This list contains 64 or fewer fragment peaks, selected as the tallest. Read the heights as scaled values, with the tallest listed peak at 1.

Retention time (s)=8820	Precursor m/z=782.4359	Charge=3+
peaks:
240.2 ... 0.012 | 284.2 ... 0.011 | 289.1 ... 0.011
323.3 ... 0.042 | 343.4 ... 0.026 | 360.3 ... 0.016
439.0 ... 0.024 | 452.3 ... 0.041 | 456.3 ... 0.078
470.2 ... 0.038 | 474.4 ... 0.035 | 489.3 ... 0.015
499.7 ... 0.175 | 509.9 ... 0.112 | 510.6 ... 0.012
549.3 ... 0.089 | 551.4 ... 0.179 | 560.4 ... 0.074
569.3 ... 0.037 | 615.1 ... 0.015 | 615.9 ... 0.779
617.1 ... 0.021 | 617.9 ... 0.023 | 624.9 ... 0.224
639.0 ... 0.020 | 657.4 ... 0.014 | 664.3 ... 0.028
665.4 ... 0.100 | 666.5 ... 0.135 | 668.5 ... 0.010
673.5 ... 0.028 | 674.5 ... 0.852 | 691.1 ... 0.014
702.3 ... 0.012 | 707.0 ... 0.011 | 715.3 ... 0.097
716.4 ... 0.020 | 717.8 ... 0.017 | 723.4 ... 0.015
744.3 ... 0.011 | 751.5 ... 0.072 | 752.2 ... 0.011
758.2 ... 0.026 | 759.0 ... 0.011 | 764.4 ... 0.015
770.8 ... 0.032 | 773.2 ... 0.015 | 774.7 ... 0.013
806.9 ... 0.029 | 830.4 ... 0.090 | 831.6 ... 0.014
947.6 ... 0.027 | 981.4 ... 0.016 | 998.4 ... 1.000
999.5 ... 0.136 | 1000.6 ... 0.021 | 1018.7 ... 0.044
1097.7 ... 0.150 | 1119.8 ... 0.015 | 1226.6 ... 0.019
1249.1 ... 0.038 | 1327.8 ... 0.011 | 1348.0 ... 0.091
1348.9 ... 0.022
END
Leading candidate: (tmt)-LLPLLPAATEVPADPEEANR
Posterior probability: 99%
Could also be: none
Calculated monoisotopic mass: 2344.2841 Da | Mass error: +0.7 ppm | Share of listed intensity explained: 82% | Backbone bonds with an ion: 10 of 19 | Source protein: 2'-5' RNA ligase (PAPYR_8858, A0ABQ8UF59) | Residues: 436-455 | Organism: Paratrimastix pyriformis | Residues whose order the peaks leave open: P3-L4, L5-A7, P12-A13, P15-R20
What each peak is: 343.4 b1, 456.3 b2, 474.4 b7^2, 499.7 y9^2, 509.9 b8^2, 549.3 y10^2, 560.4 b9^2, 615.9 b10-H2O^2, 624.9 b10^2, 664.3 y12^2, 665.4 b11-H2O^2, 666.5 b4, 674.5 b11^2, 715.3 y6, 716.4 y6 iso1, 806.9 b14-H2O^2, 830.4 y7, 947.6 b7, 998.4 y9, 999.5 y9 iso1, 1018.7 b8, 1097.7 y10, 1226.6 y11, 1348.0 b11, 1348.9 b11 iso1

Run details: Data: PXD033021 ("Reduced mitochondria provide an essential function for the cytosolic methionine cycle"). Sampled organism(s): Paratrimastix pyriformis. Conditions of this sample: material: cells; tmt channels: differential centrifugation subcellular fractions (LOPIT). The proteins had been digested by trypsin. Instrument: Orbitrap Fusion, CID. Fragment masses are of low resolution, good to about 0.5 m/z.